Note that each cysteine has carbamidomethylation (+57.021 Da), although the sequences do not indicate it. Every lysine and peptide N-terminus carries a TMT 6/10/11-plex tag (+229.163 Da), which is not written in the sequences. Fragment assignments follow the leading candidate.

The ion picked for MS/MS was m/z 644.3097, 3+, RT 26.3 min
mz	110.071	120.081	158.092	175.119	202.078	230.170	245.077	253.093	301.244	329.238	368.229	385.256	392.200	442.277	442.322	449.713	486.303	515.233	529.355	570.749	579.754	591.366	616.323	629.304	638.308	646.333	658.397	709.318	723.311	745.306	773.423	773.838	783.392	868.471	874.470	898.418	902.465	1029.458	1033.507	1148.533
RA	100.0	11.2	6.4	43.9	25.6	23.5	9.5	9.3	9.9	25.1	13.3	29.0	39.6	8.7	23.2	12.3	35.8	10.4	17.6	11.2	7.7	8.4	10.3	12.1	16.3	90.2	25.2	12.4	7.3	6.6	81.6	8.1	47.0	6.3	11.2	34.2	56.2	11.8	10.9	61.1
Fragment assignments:
y1 +R	175.119
y3 +PL	385.256
y4 +T	486.303
y5 +C	646.333
y6 +H	783.392
y6(2+)	392.200
y7 +D	898.418
y7(2+)	449.713
y8 +M	1029.458
y8(2+)	515.233
y9(2+) +E	579.754
y12(2+) +SED	745.306
b1 +V	329.238
b2 +L	442.322
b3 +S	529.355
b4 +E	658.397
b5 +D	773.423
b6 +E	902.465
b7 +M	1033.507
b8 +D	1148.533
b10(2+) +HC	723.311
b11(2+) +T	773.838
y1-17	158.092
y3-17	368.229
y5-17	629.304
y9-18(2+)	570.749
a1	301.244
a6	874.470
precursor-18(3+)	638.308
internal ED	245.077
internal DH	253.093
imm. H	110.071
intact tag	230.170
Candidate peptides:
1. VLSEDEMDHCTPLR, probability 99%
Elemental formula: C77[13C]4H132N21[15N]O28S2
Precursor error: -2.8 ppm
Bond coverage: 12 of 13
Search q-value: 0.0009
Neutral mass: 1929.907 Da
Cleavage: one end was not made by the enzyme

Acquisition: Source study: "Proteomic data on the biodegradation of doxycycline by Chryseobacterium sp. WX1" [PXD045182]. Sample source (organism): Chryseobacterium sp. P567. Conditions of this sample: strain: WX1; material: cells; time: 24 h; medium: doxycycline degradation medium. The sample was digested using trypsin. Spectra from Orbitrap Exploris 480, fragmentation method HCD.